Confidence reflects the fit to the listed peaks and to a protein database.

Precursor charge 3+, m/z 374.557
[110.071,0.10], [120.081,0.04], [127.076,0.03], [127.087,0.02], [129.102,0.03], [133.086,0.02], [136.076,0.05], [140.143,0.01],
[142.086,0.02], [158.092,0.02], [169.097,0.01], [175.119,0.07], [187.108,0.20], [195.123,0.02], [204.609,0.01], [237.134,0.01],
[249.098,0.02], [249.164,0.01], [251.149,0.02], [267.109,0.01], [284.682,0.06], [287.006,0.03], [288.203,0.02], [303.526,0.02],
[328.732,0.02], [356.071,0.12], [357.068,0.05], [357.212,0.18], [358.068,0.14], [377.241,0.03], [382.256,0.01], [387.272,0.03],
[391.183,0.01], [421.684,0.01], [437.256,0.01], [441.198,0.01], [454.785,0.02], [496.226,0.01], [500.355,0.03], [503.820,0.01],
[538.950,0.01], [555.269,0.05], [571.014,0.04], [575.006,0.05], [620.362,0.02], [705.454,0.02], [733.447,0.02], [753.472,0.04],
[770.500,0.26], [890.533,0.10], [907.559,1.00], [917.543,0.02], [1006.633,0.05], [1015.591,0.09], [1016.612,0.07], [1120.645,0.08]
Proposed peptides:
  DVHNRIVIR (confidence 0.99)
Modifications: none; Formula: C48H84N18O13; Monoisotopic mass: 1120.6465 Da; Share of listed intensity explained: 57%; Bonds covered: 8 of 8; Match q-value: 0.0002; Protein match: Catenin beta-1 (CTNNB1, P35222); Taxon: Homo sapiens; Precursor neutral mass: 1120.649 Da
Marked peaks: 110.07 = imm(H), 158.09 = y(1)-NH3, 175.12 = y(1), 187.11 = a(2), 237.13 = int(VH), 288.20 = y(2), 328.73 = y(5)^2+, 377.24 = y(6)-NH3^2+, 387.27 = y(3), 500.36 = y(4), 503.82 = y(8)^2+, 753.47 = y(6)-NH3, 770.50 = y(6), 890.53 = y(7)-NH3, 907.56 = y(7), 1006.63 = y(8)

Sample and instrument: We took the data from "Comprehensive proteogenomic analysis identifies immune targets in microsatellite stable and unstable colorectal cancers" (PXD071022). Sampled organism(s): Homo sapiens. The sample: material: primary tumor tissue (colon); clinical group: colorectal adenocarcinoma; extract: HLA class I peptides (W6/32 immunoprecipitation). Digestion protocol: none (no protease). Acquisition instrument: Orbitrap Ascend.